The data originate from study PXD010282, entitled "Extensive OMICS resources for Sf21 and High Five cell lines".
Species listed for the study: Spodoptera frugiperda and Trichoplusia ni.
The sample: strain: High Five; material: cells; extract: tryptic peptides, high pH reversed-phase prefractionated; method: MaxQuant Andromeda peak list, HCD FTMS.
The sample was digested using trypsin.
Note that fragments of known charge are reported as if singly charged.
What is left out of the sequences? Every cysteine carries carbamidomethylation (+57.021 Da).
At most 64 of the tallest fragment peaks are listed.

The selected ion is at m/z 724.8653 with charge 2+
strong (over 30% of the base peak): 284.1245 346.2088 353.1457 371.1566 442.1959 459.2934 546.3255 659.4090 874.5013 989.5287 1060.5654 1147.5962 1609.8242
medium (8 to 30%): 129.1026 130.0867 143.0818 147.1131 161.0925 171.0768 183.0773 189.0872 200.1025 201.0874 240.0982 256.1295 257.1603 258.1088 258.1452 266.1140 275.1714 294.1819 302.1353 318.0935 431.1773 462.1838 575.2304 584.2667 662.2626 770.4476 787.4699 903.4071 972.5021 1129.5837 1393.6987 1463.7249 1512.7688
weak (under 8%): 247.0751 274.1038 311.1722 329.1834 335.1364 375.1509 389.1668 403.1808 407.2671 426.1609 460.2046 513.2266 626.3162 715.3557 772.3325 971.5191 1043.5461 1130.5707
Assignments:
y1-H2O 129.1026
y1-NH3 130.0867
y1 147.1131
internal ST-CO 161.0925
internal ST-H2O 171.0768
b2-H2O 183.0773
internal ST 189.0872
internal AQ 200.1025
b2 201.0874
y2-H2O 257.1603
y2-NH3 258.1452
internal SAD 274.1038
y2 275.1714
b3-H2O 284.1245
b3 302.1353
y3-NH3 329.1834
y3 346.2088
b4-H2O 371.1566
internal TSAD 375.1509
b4 389.1668
b5-H2O 442.1959
y4 459.2934
b5 460.2046
y5 546.3255
b6 575.2304
y6 659.4090
b7 662.2626
y7-NH3 770.4476
y7 787.4699
y8 874.5013
b9 903.4071
y9-H2O 971.5191
y9-NH3 972.5021
y9 989.5287
y10-NH3 1043.5461
y10 1060.5654
y11-H2O 1129.5837
y11-NH3 1130.5707
y11 1147.5962
Call: (ac)-ASTSADSQLSIAQK, 99%
Elemental formula: C59H101N17O25
Monoisotopic mass: 1447.7155 Da
Share of listed intensity explained: 75%
Cleavages seen: 12 of 13
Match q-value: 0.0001
From protein: COP9 signalosome complex subunit 5 (LOC113506680, A0A7E5WWT4)
Residues: 2-15
Stretches of unproven order: A1-S2